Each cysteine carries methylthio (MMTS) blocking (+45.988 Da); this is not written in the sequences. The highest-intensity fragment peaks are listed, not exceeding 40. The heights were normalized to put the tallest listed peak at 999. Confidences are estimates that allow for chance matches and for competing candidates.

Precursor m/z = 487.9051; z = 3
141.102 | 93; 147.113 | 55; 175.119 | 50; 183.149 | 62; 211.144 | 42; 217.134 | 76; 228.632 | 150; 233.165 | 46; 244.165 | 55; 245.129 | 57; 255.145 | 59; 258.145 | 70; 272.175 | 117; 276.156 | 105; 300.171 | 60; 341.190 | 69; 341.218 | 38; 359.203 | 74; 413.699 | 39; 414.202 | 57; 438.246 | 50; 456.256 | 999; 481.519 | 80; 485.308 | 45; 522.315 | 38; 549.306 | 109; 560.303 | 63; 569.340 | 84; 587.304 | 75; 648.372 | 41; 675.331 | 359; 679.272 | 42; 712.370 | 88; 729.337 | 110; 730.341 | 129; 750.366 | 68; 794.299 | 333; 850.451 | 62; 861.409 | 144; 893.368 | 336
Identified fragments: 175.12 is y(1) +R, 272.18 is y(2) +P, 359.20 is y(3) +S, 456.26 is y(4) +P, 228.63 is y(4)^2, 569.34 is y(5) +L, 679.27 is b(6), 794.30 is b(7) +D, 893.37 is b(8) +V, 255.15 is y(2)-NH3, 341.19 is y(3)-H2O, 438.25 is y(4)-H2O, 183.15 is internal-LP-CO, 211.14 is internal-LP
Peptide: KAQMCADVLPSPR [secure]
PTMs: only the fixed ones
Chemical formula: C60H104N18O18S3
Error: -0.2 ppm
Matched intensity: 53%
Protein's organism: Mus musculus
Observed mass: 1460.693 Da
Residues the ladder does not order: K1-A6

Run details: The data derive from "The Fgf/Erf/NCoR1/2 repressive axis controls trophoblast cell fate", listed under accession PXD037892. The sample was prepared from Mus musculus. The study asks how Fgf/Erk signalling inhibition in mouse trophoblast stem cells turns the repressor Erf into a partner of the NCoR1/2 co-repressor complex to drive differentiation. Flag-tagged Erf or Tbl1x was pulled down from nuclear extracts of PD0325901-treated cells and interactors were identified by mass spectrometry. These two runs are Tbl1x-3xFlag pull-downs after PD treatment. Recorded for this sample: strain: TSGFP trophoblast stem cell line; material: trophoblast stem cells; genotype: Tbl1x-3xFlag overexpression; treatment: PD0325901; dose: 3 µM; extract: anti-FLAG co-immunoprecipitation of nuclear extract, on-bead digest; method: Orbitrap Fusion Lumos. Digestion of the proteins employed trypsin. The experiment used HCD for fragmentation.